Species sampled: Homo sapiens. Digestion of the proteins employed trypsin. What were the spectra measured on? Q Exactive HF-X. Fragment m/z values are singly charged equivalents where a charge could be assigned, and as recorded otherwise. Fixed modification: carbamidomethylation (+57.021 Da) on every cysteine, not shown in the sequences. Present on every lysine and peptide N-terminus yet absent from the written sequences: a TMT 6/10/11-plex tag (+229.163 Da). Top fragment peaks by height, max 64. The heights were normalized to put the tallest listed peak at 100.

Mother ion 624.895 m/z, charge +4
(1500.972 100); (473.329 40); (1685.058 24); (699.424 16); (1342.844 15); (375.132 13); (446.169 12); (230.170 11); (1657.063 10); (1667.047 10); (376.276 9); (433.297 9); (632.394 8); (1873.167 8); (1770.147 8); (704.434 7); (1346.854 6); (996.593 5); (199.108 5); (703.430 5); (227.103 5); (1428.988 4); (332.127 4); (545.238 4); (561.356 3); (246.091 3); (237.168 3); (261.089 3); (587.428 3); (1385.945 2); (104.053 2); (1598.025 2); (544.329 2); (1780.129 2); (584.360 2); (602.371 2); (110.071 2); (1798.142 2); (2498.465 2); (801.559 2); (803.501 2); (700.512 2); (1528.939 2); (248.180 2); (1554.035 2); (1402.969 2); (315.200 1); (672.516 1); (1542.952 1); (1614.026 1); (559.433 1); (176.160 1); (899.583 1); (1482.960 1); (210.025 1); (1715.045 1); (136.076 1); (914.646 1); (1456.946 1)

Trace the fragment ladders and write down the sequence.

For the precursor at m/z 624.895 in charge state 4+, the neutral mass is 2495.551 Da.

y ions read from the C-terminal end; the starting point is water plus a proton (19.018):
y1 376.276: +357.258 = K(+229.16)
y2 473.329: +97.053 = P
y3 602.371: +129.042 = E
y4 699.424: +97.053 = P
y? 996.593: +297.169 = an open gap
Step from the last y ion to MH+: 1499.97 = an open gap

Beginning at a proton (1.007), read the b ions from the N-terminus:
b1 587.428: +586.421 = K(+229.16) with the terminal +229.16
b2 700.512: +113.084 = L/I
b3 801.559: +101.047 = T
b4 914.646: +113.087 = L/I
b6 1385.945: +471.299 = a gap that fits K(+229.16) + N (order open)
b7 1500.972: +115.027 = D
b8 1598.025: +97.053 = P
b9 1685.058: +87.033 = S
b10 1798.142: +113.084 = L/I

These singly charged ions give only part of the sequence: KLTL{471.299}DPSLPEPK. I and L are not distinguished.

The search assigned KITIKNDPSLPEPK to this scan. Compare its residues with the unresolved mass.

The gap of 471.299 is K[+229.1629]N, calculated 471.301.
Peptide mass: 2495.550 Da (calculated).

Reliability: 99%
Identified fragments: 199.11 (internal PE-CO), 227.10 (internal PE), 230.17 (whole tag), 237.17 (y2++), 376.28 (y1), 473.33 (y2), 559.43 (a1), 584.36 (y3-H2O), 587.43 (b1), 602.37 (y3), 672.52 (a2), 699.42 (y4), 700.51 (b2), 801.56 (b3), 899.58 (b10++), 914.65 (b4), 996.59 (y7), 1385.95 (b6), 1482.96 (b7-H2O), 1500.97 (b7), 1598.03 (b8), 1657.06 (a9), 1667.05 (b9-H2O), 1685.06 (b9), 1770.15 (a10), 1780.13 (b10-H2O), 1798.14 (b10)